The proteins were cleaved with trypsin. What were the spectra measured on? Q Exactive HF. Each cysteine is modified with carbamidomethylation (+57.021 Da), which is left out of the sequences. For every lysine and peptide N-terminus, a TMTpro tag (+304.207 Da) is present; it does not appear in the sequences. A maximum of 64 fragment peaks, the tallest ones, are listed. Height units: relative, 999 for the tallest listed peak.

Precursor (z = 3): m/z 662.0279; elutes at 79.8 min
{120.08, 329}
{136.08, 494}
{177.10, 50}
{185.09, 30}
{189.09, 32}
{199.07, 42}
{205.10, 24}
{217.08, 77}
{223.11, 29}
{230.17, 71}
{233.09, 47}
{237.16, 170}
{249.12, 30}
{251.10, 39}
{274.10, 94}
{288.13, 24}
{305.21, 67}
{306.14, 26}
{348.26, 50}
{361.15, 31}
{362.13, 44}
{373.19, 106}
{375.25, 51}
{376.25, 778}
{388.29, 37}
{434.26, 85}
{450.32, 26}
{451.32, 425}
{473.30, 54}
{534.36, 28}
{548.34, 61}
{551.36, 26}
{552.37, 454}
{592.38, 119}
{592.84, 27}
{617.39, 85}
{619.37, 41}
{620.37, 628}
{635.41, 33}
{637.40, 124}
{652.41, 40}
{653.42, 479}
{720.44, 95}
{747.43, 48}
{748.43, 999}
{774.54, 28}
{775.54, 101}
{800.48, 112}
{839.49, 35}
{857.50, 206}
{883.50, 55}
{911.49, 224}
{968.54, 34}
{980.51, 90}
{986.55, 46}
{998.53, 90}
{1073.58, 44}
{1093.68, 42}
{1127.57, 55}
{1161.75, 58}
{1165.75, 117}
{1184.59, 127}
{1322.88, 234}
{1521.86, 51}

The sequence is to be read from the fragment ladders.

Precursor m/z 662.0279 at 3+ works out to 1983.062 Da neutral mass.

The y series is read from the C-terminus and starts from water plus a proton (19.018):
y1 451.32: +432.30 = K(+304.21)
y2 552.37: +101.05 = T
y3 653.42: +101.05 = T
y4 800.48: +147.06 = F
y5 857.50: +57.02 = G
y6 986.55: +129.05 = E
y7 1073.58: +87.03 = S
How far from the last y ion to MH+? 910.49 = a gap of unknown composition

The b series is read from the N-terminus and starts from a proton (1.007):
b1 376.25: +375.24 = A with the terminal +304.21
b2 473.30: +97.05 = P
b3 620.37: +147.07 = F
b4 748.43: +128.06 = Q
b5 911.49: +163.06 = Y
b6 998.53: +87.04 = S
b7 1127.57: +129.04 = E
b8 1184.59: +57.02 = G

The peptide in the match is APFQYSEGFTTK, at 1983.060 Da by calculation.

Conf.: firm
Peaks accounted for:
- imm F, 120.08
- imm Y, 136.08
- int GF-CO, 177.10
- int SE-CO, 189.09
- int SE-H2O, 199.07
- int GF, 205.10
- int SE, 217.08
- int YS-CO, 223.11
- int YS-H2O, 233.09
- int FT, 249.12
- int YS, 251.10
- int SEG, 274.10
- int GFT-H2O, 288.13
- cleaved tag, 305.21
- int GFT, 306.14
- a1, 348.26
- int PFQ, 373.19
- b1, 376.25
- y1, 451.32
- b2, 473.30
- y2-H2O, 534.36
- y2, 552.37
- a3, 592.38
- b3, 620.37
- y3-H2O, 635.41
- y3, 653.42
- a4, 720.44
- b4, 748.43
- y4, 800.48
- y5-H2O, 839.49
- y5, 857.50
- a5, 883.50
- b5, 911.49
- y6-H2O, 968.54
- b6-H2O, 980.51
- y6, 986.55
- b6, 998.53
- y7, 1073.58
- b7, 1127.57
- b8, 1184.59